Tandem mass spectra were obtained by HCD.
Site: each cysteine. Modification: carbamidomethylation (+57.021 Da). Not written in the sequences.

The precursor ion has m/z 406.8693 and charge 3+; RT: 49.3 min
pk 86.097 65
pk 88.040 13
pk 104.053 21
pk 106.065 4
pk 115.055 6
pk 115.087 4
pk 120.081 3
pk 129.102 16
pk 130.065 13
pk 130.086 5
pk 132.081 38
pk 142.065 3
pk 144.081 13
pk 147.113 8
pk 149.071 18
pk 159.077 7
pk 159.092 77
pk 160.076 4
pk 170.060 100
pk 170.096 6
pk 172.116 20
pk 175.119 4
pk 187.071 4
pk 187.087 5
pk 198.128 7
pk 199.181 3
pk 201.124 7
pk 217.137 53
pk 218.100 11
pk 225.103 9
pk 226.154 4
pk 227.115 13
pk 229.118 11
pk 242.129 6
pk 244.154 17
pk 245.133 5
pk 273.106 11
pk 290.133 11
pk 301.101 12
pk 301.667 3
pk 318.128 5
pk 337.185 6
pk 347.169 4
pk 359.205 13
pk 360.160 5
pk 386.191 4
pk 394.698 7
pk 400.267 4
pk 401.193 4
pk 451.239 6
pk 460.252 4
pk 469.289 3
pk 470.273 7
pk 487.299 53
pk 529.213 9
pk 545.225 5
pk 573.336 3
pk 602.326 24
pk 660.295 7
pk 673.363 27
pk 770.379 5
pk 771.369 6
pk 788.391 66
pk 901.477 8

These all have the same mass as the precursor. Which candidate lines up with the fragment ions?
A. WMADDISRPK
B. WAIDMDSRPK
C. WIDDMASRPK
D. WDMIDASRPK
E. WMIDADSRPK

(E)
How many b and y ions does each candidate match? 7 for A, 6 for B, 4 for C, 6 for D and 13 for E.

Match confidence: 0.99
What each peak is: 159.092 (Imm-W), 788.391 (y_7), 86.097 (Imm-L/I), 217.137 (internal MI-CO), 487.299 (y_4), 673.363 (y_6), 602.326 (y_5), 104.053 (Imm-M), 244.154 (y_4++), 129.102 (y_1-H2O), 88.040 (Imm-D), 290.133 (a_2), 229.118 (internal ID), 147.113 (y_1), 901.477 (y_8), 201.124 (internal ID-CO), 394.698 (y_7++), 159.077 (internal DA-CO), 470.273 (y_4-NH3), 337.185 (y_6++), 771.369 (y_7-NH3), 451.239 (y_8++), 360.160 (internal MID), 130.086 (y_1-NH3), 770.379 (y_7-H2O), 245.133 (internal MI), 318.128 (b_2), 226.154 (y_2-H2O), 187.071 (internal DA), 400.267 (y_3), 401.193 (parent-NH3+++), 301.667 (y_5++), 469.289 (y_4-H2O)